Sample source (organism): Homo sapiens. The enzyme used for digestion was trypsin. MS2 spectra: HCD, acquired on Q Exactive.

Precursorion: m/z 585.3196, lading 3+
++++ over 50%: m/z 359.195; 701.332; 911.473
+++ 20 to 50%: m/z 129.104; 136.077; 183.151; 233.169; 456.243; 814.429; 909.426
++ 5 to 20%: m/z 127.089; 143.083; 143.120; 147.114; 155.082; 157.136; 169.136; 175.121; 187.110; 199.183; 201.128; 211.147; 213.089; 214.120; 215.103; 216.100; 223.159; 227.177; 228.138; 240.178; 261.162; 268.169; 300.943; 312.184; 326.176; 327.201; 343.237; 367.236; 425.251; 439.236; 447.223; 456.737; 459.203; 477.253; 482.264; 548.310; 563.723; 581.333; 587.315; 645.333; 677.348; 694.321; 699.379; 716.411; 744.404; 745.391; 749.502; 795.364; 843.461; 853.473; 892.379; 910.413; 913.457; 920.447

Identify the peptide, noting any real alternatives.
{"GPIVDVYVPLDFYTR": "near certain"}

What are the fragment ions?
127.09 = a2 | 136.08 = immonium Y | 155.08 = b2 | 175.12 = y1 | 240.18 = a3 | 268.17 = b3 | 326.18 = PLD internal | 367.24 = b4 | 439.24 = y3 | 456.24 = y7++ | 482.26 = b5 | 581.33 = b6 | 587.32 = y9++ | 701.33 = y5 | 744.40 = b7 | 814.43 = y6 | 843.46 = b8 | 911.47 = y7